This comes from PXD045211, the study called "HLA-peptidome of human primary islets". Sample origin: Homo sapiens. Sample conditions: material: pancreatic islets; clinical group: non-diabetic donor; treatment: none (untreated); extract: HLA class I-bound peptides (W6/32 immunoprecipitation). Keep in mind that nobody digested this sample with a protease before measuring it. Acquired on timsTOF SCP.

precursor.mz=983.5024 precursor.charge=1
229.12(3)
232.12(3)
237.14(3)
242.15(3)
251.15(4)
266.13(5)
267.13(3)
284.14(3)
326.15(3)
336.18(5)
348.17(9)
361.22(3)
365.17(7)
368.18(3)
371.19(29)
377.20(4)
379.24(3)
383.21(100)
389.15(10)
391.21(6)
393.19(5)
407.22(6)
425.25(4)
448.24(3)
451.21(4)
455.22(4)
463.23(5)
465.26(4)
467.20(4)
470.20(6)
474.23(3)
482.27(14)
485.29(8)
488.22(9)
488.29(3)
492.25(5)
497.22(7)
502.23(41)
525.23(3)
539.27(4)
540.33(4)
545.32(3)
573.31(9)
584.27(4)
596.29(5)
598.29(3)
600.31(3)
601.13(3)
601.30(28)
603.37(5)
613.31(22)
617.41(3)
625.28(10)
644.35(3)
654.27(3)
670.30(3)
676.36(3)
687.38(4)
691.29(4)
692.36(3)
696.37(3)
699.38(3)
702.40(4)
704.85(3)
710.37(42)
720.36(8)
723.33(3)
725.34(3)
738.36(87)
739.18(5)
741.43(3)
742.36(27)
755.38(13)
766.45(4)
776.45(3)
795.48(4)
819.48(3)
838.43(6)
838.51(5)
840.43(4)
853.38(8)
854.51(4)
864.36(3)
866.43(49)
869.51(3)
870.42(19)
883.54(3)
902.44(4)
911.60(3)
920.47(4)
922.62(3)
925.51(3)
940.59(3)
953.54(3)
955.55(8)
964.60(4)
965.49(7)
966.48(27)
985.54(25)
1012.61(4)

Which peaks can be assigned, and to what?
383.21 -> y(3), 738.36 -> b(6), 866.43 -> b(7), 710.37 -> a(6), 502.23 -> b(4), 371.19 -> b(3), 601.30 -> b(5), 742.36 -> y(6), 966.48 -> parent-NH3, 613.31 -> y(5), 870.42 -> y(7), 482.27 -> y(4), 389.15 -> internal QEM, 488.22 -> internal QEMV, 573.31 -> a(5), 720.36 -> b(6)-H2O, 853.38 -> y(7)-NH3, 965.49 -> parent-H2O, 497.22 -> internal EMVH, 838.43 -> a(7), 266.13 -> internal HQ, 596.29 -> y(5)-NH3, 584.27 -> b(5)-NH3, 725.34 -> y(6)-NH3, 237.14 -> internal VH, 242.15 -> b(2), 368.18 -> internal MVH

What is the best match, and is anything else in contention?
{"LQEMVHQV": "very strong, 99%"}

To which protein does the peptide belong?
Enhancer of filamentation 1 (NEDD9, Q14511), residues 807 to 814.

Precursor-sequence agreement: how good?
We calculate m/z 983.4979, so the error is +4.6 ppm.